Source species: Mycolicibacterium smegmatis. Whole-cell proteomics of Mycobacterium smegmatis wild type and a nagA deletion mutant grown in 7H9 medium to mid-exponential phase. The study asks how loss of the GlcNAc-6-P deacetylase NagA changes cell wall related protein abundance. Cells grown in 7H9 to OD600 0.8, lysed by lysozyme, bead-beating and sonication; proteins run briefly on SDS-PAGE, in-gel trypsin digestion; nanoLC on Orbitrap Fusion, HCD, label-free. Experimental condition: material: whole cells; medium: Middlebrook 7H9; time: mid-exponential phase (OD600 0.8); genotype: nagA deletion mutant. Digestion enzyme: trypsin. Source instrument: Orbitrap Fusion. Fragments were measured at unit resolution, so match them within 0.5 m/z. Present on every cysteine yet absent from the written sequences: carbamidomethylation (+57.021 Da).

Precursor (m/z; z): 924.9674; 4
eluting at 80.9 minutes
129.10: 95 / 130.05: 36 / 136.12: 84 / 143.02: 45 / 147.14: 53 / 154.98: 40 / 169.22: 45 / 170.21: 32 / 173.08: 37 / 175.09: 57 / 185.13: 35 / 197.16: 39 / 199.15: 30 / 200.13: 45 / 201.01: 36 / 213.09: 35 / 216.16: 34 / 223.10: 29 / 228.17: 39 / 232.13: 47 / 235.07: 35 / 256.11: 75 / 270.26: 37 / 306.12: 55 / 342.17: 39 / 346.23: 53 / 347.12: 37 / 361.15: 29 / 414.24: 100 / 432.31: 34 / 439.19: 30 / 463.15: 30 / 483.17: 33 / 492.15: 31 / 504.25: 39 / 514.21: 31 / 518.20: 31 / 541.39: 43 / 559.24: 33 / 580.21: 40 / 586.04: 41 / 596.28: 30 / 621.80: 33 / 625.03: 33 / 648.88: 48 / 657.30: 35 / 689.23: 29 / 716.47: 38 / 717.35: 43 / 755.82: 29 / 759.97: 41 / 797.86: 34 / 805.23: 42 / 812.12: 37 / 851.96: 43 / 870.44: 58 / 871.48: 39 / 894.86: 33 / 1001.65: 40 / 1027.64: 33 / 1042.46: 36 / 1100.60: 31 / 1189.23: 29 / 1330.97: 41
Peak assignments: 147.14 -> y1 +K; 414.24 -> y4 +PAV; 870.44 -> y8; 1100.60 -> y10 +VM; 256.11 -> b3 +GVV; 361.15 -> b8²⁺; 621.80 -> b13²⁺; 894.86 -> b19²⁺; 559.24 -> b6-H2O; 129.10 -> a2 or y1-H2O; 228.17 -> a3 or y2-H2O; 136.12 -> Imm-Y; 871.48 -> y8 13C
Top hit: GVVAYSSGNHAQAVAYAAAAYGVPAHIVMPEETPAVK 0.90
Modifications: none | Chemical formula: C166H254N44O50S | Calculated monoisotopic mass: 3695.8406 Da | Precursor error: -0.0 ppm | Backbone bonds with an ion: 8 of 36 | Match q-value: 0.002 | Residues the ladder does not order: G1-V3, A4-G8, N9-A13, V14-A19, A20-I27, V28-M29, P30-T33, P34-V36